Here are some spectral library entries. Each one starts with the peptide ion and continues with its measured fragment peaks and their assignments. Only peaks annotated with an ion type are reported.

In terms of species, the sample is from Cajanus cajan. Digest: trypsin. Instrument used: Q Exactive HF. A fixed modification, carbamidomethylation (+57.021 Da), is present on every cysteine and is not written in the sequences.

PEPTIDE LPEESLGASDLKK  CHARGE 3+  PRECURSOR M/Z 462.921
130.086	0.15 <y1-NH3>
147.113	0.22 <y1>
183.149	0.13 <a2>
199.108	0.41 <int(PE-CO)>
211.144	0.12 <b2>
227.103	0.53 <int(PE)>
242.186	0.19 <int(LK)>
275.208	0.25 <y2>
295.679	0.13 <y5^2>
356.145	0.52 <int(PEE)>
359.707	0.13 <y7^2>
388.292	0.36 <y3>
443.177	0.41 <int(PEES)>
503.320	0.25 <y4>
528.266	0.14 <a5>
538.254	0.25 <b5-H2O>
556.261	0.33 <b5>
590.352	0.62 <y5>
661.388	0.18 <y6>
700.400	0.13 <y7-H2O>
718.410	1.00 <y7>
918.525	0.22 <y9>
1047.567	0.17 <y10>
1176.606	0.12 <y11>
Probability: 0.99

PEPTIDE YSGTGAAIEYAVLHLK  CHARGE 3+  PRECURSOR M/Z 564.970
136.076	1.00 <immonium Y>
147.113	0.05 <y1>
159.076	0.04 <int(GT)>
223.108	0.25 <a2>
223.155	0.05 <int(LH-CO)>
251.103	0.10 <b2>
251.150	0.22 <int(LH)>
260.197	0.09 <y2>
350.218	0.08 <int(VLH)>
364.234	0.10 <int(LHL)>
397.256	0.27 <y3>
421.255	0.05 <int(AVLH)>
510.339	0.24 <y4>
519.220	0.03 <b6-H2O>
590.258	0.11 <b7-H2O>
609.409	0.14 <y5>
680.445	0.23 <y6>
843.509	0.28 <y7>
954.543	0.05 <y8-H2O>
972.550	0.31 <y8>
1085.635	0.11 <y9>
1156.673	0.15 <y10>
Probability: 0.99